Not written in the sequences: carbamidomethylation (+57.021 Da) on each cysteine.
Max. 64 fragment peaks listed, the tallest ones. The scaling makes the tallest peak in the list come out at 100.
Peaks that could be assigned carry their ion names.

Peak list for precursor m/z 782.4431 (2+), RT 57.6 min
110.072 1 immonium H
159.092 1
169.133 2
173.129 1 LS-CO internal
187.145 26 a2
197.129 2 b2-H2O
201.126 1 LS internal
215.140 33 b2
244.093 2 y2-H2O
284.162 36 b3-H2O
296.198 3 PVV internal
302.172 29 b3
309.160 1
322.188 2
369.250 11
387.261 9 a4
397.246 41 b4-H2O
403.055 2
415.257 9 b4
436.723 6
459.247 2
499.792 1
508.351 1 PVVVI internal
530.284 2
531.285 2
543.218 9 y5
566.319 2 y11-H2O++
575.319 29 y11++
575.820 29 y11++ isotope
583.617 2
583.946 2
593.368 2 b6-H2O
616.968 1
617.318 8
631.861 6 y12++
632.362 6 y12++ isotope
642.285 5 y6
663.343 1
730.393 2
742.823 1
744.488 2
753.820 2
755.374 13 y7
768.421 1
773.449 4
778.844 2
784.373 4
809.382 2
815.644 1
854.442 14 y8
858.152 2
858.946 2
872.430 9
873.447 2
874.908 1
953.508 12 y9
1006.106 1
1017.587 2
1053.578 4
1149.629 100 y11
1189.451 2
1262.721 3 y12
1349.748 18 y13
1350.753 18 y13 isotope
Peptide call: TLSLPVVVIVHGSQD
Confidence: high
Next best: nothing close
Molecular formula: C70H118N18O22
Precursor error: +3.1 ppm
Share of listed intensity explained: 83%
Backbone bonds with an ion: 8 of 14
Residues the ladder does not order: T1-L2, P5-V6, H11-D15

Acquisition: The sample was taken from Homo sapiens. Fragmented by HCD.